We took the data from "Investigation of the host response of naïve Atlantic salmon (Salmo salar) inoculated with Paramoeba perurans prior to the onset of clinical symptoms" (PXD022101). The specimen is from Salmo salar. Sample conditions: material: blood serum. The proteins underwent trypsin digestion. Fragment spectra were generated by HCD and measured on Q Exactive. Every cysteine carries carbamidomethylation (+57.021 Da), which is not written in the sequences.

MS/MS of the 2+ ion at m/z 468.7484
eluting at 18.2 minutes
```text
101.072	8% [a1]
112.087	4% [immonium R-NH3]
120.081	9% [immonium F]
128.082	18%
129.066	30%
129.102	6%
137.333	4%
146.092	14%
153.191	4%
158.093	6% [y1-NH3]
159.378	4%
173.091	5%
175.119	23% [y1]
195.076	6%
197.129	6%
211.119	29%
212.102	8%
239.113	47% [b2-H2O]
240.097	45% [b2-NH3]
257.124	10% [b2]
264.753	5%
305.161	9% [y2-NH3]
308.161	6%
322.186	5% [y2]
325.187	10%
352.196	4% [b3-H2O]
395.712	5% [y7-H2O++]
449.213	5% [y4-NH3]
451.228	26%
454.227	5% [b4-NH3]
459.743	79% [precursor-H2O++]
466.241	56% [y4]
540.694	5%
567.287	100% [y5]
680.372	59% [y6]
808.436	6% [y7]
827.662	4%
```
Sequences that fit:
* QQITGSFR | firm
Modified residues: none; Chemical formula: C40H65N13O13; Calculated mass: 935.4825 Da; Backbone bonds with an ion: 6 of 7; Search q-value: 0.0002; Taxon: Salmo salar; Neutral mass: 935.482 Da; Residues whose order the peaks leave open: G5-S6